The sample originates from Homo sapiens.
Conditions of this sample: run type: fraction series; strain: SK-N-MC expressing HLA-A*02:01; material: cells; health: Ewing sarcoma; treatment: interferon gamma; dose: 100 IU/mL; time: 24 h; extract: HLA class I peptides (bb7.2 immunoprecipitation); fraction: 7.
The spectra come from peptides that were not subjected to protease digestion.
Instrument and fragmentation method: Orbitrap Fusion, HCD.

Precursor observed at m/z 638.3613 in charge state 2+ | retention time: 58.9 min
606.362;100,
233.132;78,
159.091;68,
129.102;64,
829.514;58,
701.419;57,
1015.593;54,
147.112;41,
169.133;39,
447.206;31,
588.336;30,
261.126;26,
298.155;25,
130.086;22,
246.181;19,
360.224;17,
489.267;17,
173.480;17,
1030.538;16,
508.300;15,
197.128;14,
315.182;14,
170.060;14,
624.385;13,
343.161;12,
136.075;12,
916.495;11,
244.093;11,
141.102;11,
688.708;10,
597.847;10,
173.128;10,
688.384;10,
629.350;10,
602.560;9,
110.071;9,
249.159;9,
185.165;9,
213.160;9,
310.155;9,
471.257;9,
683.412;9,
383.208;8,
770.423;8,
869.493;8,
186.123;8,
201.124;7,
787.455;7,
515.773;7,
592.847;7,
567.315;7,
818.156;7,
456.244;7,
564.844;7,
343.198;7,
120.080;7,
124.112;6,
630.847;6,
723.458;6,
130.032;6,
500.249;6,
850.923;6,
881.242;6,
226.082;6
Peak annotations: 147.112 y1 | 246.181 y2 | 360.224 y3 | 489.267 y4 | 588.336 y5 | 701.419 y6 | 829.514 y7 | 1015.593 y8 | 508.300 y8++ | 564.844 y9++ | 261.126 b2 | 447.206 b3 | 688.384 b5 | 787.455 b6 | 916.495 b7 | 1030.538 b8 | 515.773 b8++ | 129.102 y1-H2O | 130.086 y1-NH3 | 343.198 y3-NH3 | 471.257 y4-H2O | 683.412 y6-H2O | 197.128 b2-CH4SO | 383.208 b3-CH4SO | 624.385 b5-CH4SO | 723.458 b6-CH4SO | 770.423 b6-NH3 | 233.132 a2 | 606.362 prec-CH4SO++ | 629.350 prec-H2O++ | 185.165 internal LV-CO | 213.160 internal LV | 226.082 internal EN-H2O | 244.093 internal EN | 315.182 internal WK | 343.161 internal VEN | 456.244 internal LVEN | 159.091 immonium W
Peptide call: M(ox)LWKLVENVK 99%
Modified residues: oxidation on M1
Elemental formula: C59H98N14O15S
Precursor error: +1.9 ppm
Matched intensity: 77%
Bonds covered: 9 of 9
From protein: Transcription factor AP-2-beta (TFAP2B, Q92481)
Residues: 12-21
Neutral mass: 1274.708 Da
Order taken from the database: none